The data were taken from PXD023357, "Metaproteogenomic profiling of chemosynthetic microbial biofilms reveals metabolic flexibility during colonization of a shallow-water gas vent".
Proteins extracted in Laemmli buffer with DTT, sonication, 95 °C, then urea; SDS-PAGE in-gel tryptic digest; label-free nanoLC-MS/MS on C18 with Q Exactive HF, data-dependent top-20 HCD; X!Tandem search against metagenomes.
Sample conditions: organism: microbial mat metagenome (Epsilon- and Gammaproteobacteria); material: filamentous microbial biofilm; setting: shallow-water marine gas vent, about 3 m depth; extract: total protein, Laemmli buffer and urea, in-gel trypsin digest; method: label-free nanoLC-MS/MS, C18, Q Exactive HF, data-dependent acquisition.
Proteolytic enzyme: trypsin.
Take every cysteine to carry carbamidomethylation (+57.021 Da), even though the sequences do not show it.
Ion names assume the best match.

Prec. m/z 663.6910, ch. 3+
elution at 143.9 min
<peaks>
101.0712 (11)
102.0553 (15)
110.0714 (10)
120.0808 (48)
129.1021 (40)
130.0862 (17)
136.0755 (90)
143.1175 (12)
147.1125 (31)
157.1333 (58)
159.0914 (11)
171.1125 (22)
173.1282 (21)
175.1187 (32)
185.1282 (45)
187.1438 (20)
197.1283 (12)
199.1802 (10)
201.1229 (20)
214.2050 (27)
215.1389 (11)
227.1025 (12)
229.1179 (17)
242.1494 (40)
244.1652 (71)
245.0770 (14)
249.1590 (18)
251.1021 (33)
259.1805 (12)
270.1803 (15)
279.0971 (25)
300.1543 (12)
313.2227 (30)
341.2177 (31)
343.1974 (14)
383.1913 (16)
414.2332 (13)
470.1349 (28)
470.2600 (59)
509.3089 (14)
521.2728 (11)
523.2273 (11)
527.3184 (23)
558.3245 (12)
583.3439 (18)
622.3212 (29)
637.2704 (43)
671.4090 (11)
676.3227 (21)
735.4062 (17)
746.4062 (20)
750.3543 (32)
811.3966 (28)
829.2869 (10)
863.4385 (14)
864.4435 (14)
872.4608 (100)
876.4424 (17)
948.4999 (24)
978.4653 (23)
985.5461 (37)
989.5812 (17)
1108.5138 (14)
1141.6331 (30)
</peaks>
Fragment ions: a2 157.1333, b2 185.1282, y1-H2O 129.1021, y1 147.1125, y5 622.3212, b6 527.3184, y1-NH3 130.0862, y6 735.4062, imm E 102.0553, y7 864.4435, b6-H2O 509.3089, y9 1108.5138, y5-CH4SO 558.3245, y6-CH4SO 671.4090, imm Q 101.0712, y4 521.2728
Hits:
1) IAIGTAIQLDEELTM(ox)QVK (90%)
Calculated monoisotopic mass: 1988.0500 Da
Precursor mass error: +0.6 ppm
Matched intensity: 22%
Order not fixed by the main ion series: I1-A2, I3-A6, I7-L9, D10-E11, M15-V17